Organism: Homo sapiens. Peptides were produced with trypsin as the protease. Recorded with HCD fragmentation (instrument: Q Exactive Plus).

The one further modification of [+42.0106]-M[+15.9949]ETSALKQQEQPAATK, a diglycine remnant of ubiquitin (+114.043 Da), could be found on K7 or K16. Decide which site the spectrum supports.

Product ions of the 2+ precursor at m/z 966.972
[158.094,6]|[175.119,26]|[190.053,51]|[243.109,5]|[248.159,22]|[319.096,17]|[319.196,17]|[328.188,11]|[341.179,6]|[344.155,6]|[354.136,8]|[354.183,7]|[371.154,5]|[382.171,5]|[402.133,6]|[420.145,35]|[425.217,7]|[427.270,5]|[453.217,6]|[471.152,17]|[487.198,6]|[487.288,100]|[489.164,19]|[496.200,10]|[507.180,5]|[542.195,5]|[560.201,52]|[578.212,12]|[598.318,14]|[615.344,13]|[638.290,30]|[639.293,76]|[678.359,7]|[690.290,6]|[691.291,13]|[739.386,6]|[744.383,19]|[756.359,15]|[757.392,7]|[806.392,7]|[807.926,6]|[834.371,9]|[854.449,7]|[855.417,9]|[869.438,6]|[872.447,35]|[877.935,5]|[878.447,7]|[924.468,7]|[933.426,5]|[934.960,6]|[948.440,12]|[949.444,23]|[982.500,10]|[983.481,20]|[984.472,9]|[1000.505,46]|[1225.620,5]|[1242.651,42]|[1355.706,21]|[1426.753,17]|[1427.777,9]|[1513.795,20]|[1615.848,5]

The ions y2 at 248.159, y5 at 487.288 and y9 at 1000.505 fit K7 and not K16. Site: K7. Peptide: [+42.0106]-M[+15.9949]ETSALK[+114.0429]QQEQPAATK.

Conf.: 0.99
Peak identities:
m/z 248.159: y2 +TK
m/z 319.196: y3 +A
m/z 487.288: y5 +PA
m/z 615.344: y6 +Q
m/z 744.383: y7 +E
m/z 872.447: y8 +Q
m/z 1000.505: y9 +Q
m/z 1242.651: y10 +K[+114.0429]
m/z 1355.706: y11 +L
m/z 678.359: y11(2+)
m/z 1426.753: y12 +A
m/z 1513.795: y13 +S
m/z 757.392: y13(2+)
m/z 807.926: y14(2+) +T
m/z 190.053: b1 +[+42.0106]-M[+15.9949]
m/z 319.096: b2 +E
m/z 420.145: b3 +T
m/z 507.180: b4 +S
m/z 578.212: b5 +A
m/z 691.291: b6 +L
m/z 933.426: b7 +K[+114.0429]
m/z 598.318: y6-NH3
m/z 854.449: y8-H2O
m/z 855.417: y8-NH3
m/z 982.500: y9-H2O
m/z 983.481: y9-NH3
m/z 1225.620: y10-NH3
m/z 402.133: b3-H2O
m/z 489.164: b4-H2O
m/z 560.201: b5-H2O
m/z 869.438: b7-CH4SO
m/z 341.179: PAAT internal